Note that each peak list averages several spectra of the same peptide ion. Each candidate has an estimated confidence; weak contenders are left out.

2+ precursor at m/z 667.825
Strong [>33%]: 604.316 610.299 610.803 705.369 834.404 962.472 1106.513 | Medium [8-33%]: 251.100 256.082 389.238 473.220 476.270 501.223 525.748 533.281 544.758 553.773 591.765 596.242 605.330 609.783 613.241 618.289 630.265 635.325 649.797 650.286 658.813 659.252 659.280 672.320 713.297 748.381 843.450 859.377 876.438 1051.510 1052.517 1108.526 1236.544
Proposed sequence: VEGSQETAGSLEK - 99%
Modifications: none | Chemical formula: C54H91N15O24 | Theoretical neutral mass: 1333.6361 Da | Intensity explained: 58% | Bond coverage: 9 of 12 | Stretches of unproven order: G3-S4, L11-K13
Peaks accounted for: 389.238 -> y3, 473.220 -> y9-NH3^2, 476.270 -> y4, 501.223 -> b5, 533.281 -> y5, 544.758 -> y11-H2O^2, 553.773 -> y11^2, 604.316 -> y6, 605.330 -> y6 iso1, 609.783 -> y12-NH3^2, 613.241 -> b6-NH3, 618.289 -> y12^2, 630.265 -> b6, 658.813 -> precursor-H2O^2, 659.280 -> precursor-NH3^2, 705.369 -> y7, 713.297 -> b7-H2O, 834.404 -> y8, 859.377 -> b9, 962.472 -> y9, 1106.513 -> y11

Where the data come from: The sample was taken from Zea mays. Fragmentation was carried out by CID.